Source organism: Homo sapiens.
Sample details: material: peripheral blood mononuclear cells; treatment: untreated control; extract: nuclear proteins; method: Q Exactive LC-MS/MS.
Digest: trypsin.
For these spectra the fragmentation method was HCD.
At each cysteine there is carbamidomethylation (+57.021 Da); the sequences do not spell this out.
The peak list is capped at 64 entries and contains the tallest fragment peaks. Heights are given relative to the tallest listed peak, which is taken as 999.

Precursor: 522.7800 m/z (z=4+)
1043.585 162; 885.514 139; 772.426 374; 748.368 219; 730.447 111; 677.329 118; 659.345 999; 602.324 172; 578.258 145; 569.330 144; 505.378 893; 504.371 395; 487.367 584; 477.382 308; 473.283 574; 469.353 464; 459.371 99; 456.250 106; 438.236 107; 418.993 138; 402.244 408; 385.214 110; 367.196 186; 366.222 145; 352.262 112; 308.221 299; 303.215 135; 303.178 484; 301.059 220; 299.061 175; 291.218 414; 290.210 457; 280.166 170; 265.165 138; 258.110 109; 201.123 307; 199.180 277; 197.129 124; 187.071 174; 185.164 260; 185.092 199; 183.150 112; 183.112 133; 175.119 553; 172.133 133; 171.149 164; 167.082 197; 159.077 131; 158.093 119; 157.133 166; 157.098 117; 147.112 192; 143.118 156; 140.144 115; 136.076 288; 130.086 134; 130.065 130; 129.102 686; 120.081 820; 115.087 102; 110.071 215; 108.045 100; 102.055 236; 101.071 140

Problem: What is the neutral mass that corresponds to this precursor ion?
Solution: 2087.091 Da [(m/z − 1.00728) × 4].

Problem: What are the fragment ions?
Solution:
| m/z | ion |
|---|---|
| 175.12 | y1 |
| 303.18 | y3 |
| 402.24 | y4 |
| 473.28 | y5 |
| 602.32 | y6 |
| 659.35 | y7 |
| 772.43 | y8 |
| 885.51 | y9 |
| 1043.59 | y11 |
| 578.26 | b5 |
| 677.33 | b6 |
| 748.37 | b7 |
| 158.09 | y1-NH3 |
| 385.21 | y4-NH3 |
| 456.25 | y5-NH3 |
| 258.11 | internal GEA |
| 569.33 | internal PSLSAL |
| 101.07 | immonium Q |
| 102.06 | immonium E |

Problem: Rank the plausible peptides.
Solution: SKM(ox)SQVAPSLSALIGEAVGAR
Assignment confidence: 90%

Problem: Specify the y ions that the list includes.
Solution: y1, y3, y4, y5, y6, y7, y8, y9 and y11.

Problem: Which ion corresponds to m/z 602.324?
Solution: At m/z 602.324: y6, corresponding to the last 6 residues (EAVGAR), charge 1+.

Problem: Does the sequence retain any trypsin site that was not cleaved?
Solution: Missed sites: 1, after K2.